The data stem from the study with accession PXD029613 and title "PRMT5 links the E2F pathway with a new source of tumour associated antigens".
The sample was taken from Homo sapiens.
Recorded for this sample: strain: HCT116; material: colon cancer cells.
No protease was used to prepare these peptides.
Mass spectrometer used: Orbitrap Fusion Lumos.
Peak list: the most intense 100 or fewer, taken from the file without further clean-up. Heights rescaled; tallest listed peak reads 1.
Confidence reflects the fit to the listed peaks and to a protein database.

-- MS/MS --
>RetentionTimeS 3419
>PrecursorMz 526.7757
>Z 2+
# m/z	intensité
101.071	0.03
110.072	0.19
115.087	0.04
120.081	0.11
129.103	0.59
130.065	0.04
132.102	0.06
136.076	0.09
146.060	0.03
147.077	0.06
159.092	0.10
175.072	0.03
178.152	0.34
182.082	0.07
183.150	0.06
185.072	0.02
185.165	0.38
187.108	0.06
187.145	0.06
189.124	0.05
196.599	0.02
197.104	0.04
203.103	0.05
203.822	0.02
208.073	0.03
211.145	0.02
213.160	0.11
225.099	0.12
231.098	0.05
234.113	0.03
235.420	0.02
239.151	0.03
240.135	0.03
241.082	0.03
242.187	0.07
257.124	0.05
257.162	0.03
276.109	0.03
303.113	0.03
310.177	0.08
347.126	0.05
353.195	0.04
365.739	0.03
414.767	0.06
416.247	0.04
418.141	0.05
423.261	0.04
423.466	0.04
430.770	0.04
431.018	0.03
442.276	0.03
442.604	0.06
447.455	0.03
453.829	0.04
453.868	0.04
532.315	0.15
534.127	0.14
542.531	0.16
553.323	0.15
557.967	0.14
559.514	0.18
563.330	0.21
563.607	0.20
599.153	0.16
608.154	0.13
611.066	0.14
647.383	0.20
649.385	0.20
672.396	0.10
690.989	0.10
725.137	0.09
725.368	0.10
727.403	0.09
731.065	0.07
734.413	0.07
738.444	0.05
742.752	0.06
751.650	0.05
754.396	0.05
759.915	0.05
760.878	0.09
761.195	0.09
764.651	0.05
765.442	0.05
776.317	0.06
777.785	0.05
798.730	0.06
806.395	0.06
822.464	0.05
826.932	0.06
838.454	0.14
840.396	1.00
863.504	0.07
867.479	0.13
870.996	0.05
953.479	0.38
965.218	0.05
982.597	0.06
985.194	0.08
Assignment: VLDNGMLKY
Conf.: firm, 99%
Modifications: none | Molecular formula: C47H77N11O14S | Monoisotopic mass: 1051.5372 Da | Precursor mass error: -0.4 ppm | Intensity explained: 24% | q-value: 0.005 | Species: Homo sapiens | Residues whose order the peaks leave open: N4-M6
Annotated peaks:
y1 +Y 182.082
y2 +K 310.177
y3 +L 423.261
y6 +NGM 725.368
y7 +D 840.396
y8 +L 953.479
b2 +VL 213.160
a2 185.165
int NGM 303.113
int DNGM 418.141
Imm-Y 136.076